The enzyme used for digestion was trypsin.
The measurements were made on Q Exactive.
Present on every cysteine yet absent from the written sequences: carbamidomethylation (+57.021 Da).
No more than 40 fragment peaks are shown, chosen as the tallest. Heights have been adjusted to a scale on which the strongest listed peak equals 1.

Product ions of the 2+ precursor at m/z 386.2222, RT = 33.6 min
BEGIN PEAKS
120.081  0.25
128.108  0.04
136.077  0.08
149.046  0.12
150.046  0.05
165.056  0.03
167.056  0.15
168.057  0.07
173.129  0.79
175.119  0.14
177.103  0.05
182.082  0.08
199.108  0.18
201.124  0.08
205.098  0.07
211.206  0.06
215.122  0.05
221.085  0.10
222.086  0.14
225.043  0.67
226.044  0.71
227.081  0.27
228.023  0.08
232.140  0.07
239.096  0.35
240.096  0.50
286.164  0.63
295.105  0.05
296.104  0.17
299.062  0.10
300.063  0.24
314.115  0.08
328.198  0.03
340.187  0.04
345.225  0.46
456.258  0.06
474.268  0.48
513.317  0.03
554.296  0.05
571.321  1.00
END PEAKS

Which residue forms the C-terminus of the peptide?
R (arginine).

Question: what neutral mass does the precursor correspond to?
With 1.00728 as the proton mass, (m/z − 1.00728) × 2 = 770.430 Da.

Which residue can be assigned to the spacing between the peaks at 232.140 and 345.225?
The peaks are 113.085 apart, matching leucine or isoleucine (L/I) with residue mass 113.084.

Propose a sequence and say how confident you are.
#1 SLPEIGR | high

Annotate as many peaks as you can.
| m/z | ion |
|---|---|
| 173.129 | a_2+ |
| 175.119 | y_1+ |
| 201.124 | b_2+ |
| 232.140 | y_2+ |
| 286.164 | y_5++ |
| 328.198 | y_3-NH3+ |
| 340.187 | internal LPE |
| 345.225 | y_3+ |
| 456.258 | y_4-H2O+ |
| 474.268 | y_4+ |
| 554.296 | y_5-NH3+ |
| 571.321 | y_5+ |